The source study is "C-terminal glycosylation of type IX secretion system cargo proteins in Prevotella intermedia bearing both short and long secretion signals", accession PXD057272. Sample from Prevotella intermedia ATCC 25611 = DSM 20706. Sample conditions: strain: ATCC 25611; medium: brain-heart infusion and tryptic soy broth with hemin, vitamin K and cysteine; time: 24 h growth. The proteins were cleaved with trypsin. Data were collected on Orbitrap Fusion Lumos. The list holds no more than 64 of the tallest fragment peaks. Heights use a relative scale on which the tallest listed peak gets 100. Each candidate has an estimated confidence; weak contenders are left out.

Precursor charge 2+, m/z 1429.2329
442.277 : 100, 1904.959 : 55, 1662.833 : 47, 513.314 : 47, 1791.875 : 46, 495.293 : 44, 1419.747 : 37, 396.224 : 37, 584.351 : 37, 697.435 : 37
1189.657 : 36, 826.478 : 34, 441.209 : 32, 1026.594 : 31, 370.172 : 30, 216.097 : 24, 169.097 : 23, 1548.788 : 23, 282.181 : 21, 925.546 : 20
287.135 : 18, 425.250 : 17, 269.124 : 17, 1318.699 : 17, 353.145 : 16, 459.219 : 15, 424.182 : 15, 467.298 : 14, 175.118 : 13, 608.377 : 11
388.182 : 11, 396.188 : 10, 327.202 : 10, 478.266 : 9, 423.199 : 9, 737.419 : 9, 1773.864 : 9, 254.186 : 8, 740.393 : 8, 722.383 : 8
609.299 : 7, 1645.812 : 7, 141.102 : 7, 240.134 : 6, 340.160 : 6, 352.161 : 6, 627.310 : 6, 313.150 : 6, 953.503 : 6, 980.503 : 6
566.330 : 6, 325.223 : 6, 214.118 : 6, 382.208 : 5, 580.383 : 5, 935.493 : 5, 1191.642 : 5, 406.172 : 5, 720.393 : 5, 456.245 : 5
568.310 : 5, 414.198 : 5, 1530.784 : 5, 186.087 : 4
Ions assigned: y4 = 442.277; y17 = 1904.959; y15 = 1662.833; y5 = 513.314; y16 = 1791.875; int. PAINV = 495.293; y13 = 1419.747; int. PAIN = 396.224; y6 = 584.351; y7 = 697.435; y11 = 1189.657; y8 = 826.478; b5-H2O = 441.209; y10 = 1026.594; b4-H2O = 370.172; b2 = 216.097; int. AP = 169.097; y14 = 1548.788; int. PAI = 282.181; y9 = 925.546; b3 = 287.135; y4-NH3 = 425.250; b3-H2O = 269.124; y12 = 1318.699; b5 = 459.219; y1 = 175.118; int. PAINVL = 608.377; b4 = 388.182; int. INV = 327.202; y16-H2O = 1773.864; b8 = 740.393; b8-H2O = 722.383; b7-H2O = 609.299; y15-NH3 = 1645.812; int. AP-CO = 141.102; int. APA = 240.134; b7 = 627.310; b10 = 953.503; int. NV = 214.118; b10-H2O = 935.493; int. NVLE = 456.245; y14-H2O = 1530.784; int. NA = 186.087
ID: TNATAPAINVLENETEYTVELAAPGLR
Confidence: 99%
Modified residues: none
Formula: C124H201N33O44
Monoisotopic mass: 2856.4505 Da
Precursor mass error: +0.3 ppm
Cleavages seen: 21 of 26
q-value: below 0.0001
Stretches of unproven order: T1-N2, P6-A7, N9-V10, P24-L26